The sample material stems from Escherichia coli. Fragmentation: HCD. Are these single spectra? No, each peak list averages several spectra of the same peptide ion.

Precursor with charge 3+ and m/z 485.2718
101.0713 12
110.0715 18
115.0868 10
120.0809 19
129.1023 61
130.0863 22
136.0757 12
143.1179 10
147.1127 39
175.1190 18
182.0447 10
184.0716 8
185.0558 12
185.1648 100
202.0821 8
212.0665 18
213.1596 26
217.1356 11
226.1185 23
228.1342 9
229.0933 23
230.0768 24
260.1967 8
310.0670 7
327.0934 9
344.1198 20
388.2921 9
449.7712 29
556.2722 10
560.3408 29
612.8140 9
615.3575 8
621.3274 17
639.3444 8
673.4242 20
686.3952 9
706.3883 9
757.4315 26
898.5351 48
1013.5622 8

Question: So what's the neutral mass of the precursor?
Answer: Multiplying (m/z − 1.00728) by 3 gives a neutral mass of 1452.794 Da.

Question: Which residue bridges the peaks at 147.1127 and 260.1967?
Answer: The distance between the peaks is 113.0840, which fits the residue mass of leucine or isoleucine (L/I), 113.0841.

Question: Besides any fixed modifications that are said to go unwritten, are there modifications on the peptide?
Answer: None to report.

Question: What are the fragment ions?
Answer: 185.1648 [a2], 129.1023 [y1-H2O], 898.5351 [y8], 147.1127 [y1], 449.7712 [y8++], 560.3408 [y5], 213.1596 [b2], 230.0768 [internal ND], 229.0933 [internal NN], 226.1185 [internal PQ], 130.0863 [y1-NH3], 344.1198 [internal NND], 673.4242 [y6], 621.3274 [y11++], 101.0713 [imm Q], 556.2722 [b5], 228.1342 [internal IN], 388.2921 [y3], 612.8140 [y11-NH3++], 260.1967 [y2], 639.3444 [internal PQIGDK], 1013.5622 [y9], 202.0821 [internal ND-CO]

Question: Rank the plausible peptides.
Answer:
  VINNDPQIGDKLK (0.99)

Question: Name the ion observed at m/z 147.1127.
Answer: Ion: y1. m/z: 147.1127. Corresponds to the last residue (K), charge 1+.